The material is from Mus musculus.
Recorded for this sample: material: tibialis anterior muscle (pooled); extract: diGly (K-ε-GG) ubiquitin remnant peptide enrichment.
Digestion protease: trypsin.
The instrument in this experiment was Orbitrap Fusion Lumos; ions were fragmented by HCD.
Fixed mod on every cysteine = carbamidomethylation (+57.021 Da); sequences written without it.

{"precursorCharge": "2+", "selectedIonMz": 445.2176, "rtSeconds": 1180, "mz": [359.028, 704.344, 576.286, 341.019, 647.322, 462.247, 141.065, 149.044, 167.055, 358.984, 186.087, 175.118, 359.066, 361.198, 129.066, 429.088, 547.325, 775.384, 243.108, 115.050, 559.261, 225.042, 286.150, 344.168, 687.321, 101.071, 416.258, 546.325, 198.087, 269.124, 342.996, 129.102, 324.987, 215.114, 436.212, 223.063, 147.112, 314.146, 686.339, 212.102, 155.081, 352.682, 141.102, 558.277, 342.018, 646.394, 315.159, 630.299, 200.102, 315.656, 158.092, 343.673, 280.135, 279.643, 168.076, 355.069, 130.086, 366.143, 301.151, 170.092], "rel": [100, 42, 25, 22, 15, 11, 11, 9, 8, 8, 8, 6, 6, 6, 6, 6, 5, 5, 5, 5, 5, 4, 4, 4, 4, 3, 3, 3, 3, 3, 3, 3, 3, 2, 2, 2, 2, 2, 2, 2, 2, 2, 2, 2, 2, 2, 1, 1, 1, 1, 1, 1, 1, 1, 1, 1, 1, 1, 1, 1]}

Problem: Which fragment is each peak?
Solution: 175.118 y(1) | 361.198 y(2) | 462.247 y(3) | 576.286 y(4) | 647.322 y(5) | 704.344 y(6) | 775.384 y(7) | 115.050 b(2) | 186.087 b(3) | 243.108 b(4) | 314.146 b(5) | 344.168 y(2)-NH3 | 558.277 y(4)-H2O | 559.261 y(4)-NH3 | 279.643 y(4)-H2O^2 | 280.135 y(4)-NH3^2 | 630.299 y(5)-NH3 | 315.159 y(5)-H2O^2 | 315.656 y(5)-NH3^2 | 686.339 y(6)-H2O | 687.321 y(6)-NH3 | 343.673 y(6)-H2O^2 | 168.076 b(3)-H2O | 158.092 a(3) | 215.114 a(4) | 286.150 a(5) | 436.212 parent-H2O^2 | 101.071 GA-CO internal | 129.066 GA internal | 200.102 AGA internal

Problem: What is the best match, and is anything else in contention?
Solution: GGAGANTWR
Estimated probability: 0.99

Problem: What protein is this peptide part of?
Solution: Cytochrome c oxidase subunit 6A2, mitochondrial (Cox6a2, P43023), residues 21 to 29.

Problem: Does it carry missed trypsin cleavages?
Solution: Missed cleavages: none.

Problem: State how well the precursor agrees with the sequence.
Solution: From the calculated m/z, 445.2174, an error of +0.5 ppm follows.

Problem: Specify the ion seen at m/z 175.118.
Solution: m/z 175.118 is labelled y(1), which refers to the last residue (R), charge 1+.